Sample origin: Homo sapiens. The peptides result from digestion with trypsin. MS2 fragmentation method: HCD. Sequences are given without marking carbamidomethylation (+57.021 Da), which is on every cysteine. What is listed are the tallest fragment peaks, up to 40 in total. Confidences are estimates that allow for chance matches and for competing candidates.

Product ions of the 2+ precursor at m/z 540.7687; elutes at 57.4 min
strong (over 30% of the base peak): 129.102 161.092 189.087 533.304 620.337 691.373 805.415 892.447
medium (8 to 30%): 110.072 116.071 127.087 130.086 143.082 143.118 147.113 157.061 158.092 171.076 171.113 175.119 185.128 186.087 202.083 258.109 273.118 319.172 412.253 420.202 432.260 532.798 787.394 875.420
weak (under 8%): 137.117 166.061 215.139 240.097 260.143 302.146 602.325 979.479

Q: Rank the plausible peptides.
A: TSSNASTISGR
Confidence in the match: confident

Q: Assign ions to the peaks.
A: {"620.337": "y6", "892.447": "y9", "691.373": "y7", "161.092": "a2", "189.087": "b2", "533.304": "y5", "805.415": "y8", "319.172": "y3", "171.076": "b2-H2O", "202.083": "internal SN", "432.260": "y4", "175.119": "y1", "258.109": "b3-H2O", "875.420": "y9-NH3", "158.092": "y1-NH3", "273.118": "internal SNA", "186.087": "internal NA", "215.139": "internal TI", "979.479": "y10", "602.325": "y6-H2O", "302.146": "y3-NH3"}

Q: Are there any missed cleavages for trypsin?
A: No site was missed.

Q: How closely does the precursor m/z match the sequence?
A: Compared with the calculated m/z (540.7676), the error amounts to +2.0 ppm.

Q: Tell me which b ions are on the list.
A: b2.

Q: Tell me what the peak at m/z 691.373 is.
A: m/z 691.373, ion y7, the last 7 residues (ASTISGR), charge 1+.